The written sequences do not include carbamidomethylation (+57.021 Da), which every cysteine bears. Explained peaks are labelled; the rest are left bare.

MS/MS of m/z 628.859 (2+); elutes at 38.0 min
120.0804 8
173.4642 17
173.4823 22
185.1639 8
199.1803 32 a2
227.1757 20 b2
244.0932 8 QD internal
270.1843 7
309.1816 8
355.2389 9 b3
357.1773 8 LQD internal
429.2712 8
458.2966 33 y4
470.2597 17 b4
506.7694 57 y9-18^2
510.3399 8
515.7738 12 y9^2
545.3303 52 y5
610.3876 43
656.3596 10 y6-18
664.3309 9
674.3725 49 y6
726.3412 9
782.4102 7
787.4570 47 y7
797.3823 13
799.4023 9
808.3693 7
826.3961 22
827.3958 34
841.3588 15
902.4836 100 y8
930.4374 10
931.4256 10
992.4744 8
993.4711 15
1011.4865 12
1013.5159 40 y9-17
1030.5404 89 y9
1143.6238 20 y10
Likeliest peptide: ILQDLESPTLK
Certainty: 99%
Chemical formula: C56H97N13O19
Calculated mass: 1255.7024 Da
Bond coverage: 7 of 10
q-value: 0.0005
Protein: Valine--tRNA ligase, mitochondrial (vrs1, B6JVM8)
Location: 88-98
Taxon: Schizosaccharomyces japonicus
Order taken from the database: P8-K11

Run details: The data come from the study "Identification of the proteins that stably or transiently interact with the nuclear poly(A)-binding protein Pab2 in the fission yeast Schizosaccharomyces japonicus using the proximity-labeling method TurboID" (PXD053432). The sample material stems from Schizosaccharomyces japonicus. Conditions of this sample: material: vegetative cells; genotype: parental strain (untagged); treatment: no bait (parental control); extract: streptavidin enrichment of biotinylated proteins. The peptides come from proteins digested with trypsin. MS instrument: Orbitrap Fusion | fragmentation: HCD.